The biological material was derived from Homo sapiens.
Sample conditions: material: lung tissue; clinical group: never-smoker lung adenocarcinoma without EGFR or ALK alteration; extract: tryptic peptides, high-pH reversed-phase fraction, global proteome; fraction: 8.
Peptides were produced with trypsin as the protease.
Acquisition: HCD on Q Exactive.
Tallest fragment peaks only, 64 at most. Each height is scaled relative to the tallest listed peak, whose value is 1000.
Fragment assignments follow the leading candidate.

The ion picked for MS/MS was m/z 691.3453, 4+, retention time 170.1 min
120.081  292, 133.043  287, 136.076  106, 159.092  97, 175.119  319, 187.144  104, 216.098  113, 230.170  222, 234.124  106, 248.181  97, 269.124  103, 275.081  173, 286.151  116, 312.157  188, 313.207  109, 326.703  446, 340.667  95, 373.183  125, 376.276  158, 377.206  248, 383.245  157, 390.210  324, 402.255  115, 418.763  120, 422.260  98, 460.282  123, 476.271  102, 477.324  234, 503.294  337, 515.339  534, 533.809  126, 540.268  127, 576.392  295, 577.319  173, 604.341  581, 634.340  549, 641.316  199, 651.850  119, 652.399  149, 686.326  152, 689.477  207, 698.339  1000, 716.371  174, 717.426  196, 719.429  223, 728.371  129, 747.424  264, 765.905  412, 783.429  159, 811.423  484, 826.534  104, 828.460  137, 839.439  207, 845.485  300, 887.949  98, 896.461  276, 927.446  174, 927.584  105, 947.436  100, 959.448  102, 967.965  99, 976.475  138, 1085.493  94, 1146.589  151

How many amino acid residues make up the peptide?
20 amino acid residues.

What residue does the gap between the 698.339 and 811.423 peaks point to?
Taking the difference yields 113.084, in agreement with leucine or isoleucine (L/I), residue mass 113.084.

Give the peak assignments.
{"y1 +R": 175.119, "y3 +SQ": 390.210, "y4 +L": 503.294, "y5 +T": 604.341, "y6 +L": 717.426, "y7 +Q": 845.485, "y9 +WD": 1146.589, "y10++ +R": 651.850, "y11++ +E": 716.371, "y12++ +V": 765.905, "y13++ +F": 839.439, "y14++ +N": 896.461, "y15++ +C[Carbamidomethyl]": 976.475, "b1 +[TMT6plex]-M[Oxidation]": 377.206, "b2 +Y": 540.268, "b3 +T": 641.316, "b4 +G": 698.339, "b5 +L": 811.423, "b7 +C[Carbamidomethyl]N": 1085.493, "b13++": 959.448, "y2-NH3": 286.151, "y3-NH3": 373.183, "y7-NH3": 828.460, "y14-NH3++": 887.949, "y15-NH3++": 967.965, "b2-CH4SO": 476.271, "b3-CH4SO": 577.319, "b4-CH4SO": 634.340, "b5-CH4SO": 747.424, "a5": 783.429, "int(SQ)": 216.098, "int(C[Carbamidomethyl]N)": 275.081, "imm. F": 120.081, "imm. C(cam)": 133.043, "imm. Y": 136.076, "imm. W": 159.092, "tag ion": 230.170}

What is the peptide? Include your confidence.
[TMT6plex]-M[Oxidation]YTGLC[Carbamidomethyl]NFVERWDQLTLSQR
Estimated confidence: secure
Other candidates: none found